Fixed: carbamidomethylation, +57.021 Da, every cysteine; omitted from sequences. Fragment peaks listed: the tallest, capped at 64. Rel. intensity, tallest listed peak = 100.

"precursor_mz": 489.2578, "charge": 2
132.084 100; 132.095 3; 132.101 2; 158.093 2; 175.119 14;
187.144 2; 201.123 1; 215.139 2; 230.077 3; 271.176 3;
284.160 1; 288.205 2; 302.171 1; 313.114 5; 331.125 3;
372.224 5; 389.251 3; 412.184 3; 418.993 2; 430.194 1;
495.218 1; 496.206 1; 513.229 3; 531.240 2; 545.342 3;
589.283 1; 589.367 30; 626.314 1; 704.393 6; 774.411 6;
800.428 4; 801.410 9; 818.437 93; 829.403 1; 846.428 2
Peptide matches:
#1 (+28.03)-MNDTVTIR (prob. 45%)
#2 (+28.03)-MNDTVTLR (prob. 45%)
The I/L forms fit the peaks equally well.
Matched peaks under the best match: {"y1 +R": 175.12, "y2 +I": 288.21, "y3 +T": 389.25, "y5 +TV": 589.37, "y6 +D": 704.39, "y7 +N": 818.44, "y1-NH3": 158.09, "y2-NH3": 271.18, "y3-NH3": 372.22, "y7-H2O": 800.43, "y7-NH3": 801.41, "a1": 132.08, "internal-TI-CO": 187.14, "internal-TV": 201.12, "internal-TI": 215.14, "internal-ND": 230.08, "internal-TVT-H2O": 284.16, "internal-TVT": 302.17, "internal-NDT-H2O": 313.11, "internal-NDT": 331.13, "internal-NDTV": 430.19}

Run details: The biological source of the sample is Mus musculus. Recorded for this sample: strain: C57BL/6; material: primary cortical neurons (embryonic, 7 days in vitro); medium: neurobasal medium with B27; extract: N-terminal peptide enrichment (TAILS); fraction: fraction 1. Protease used: trypsin. Note that the data were acquired on LTQ Orbitrap with HCD fragmentation.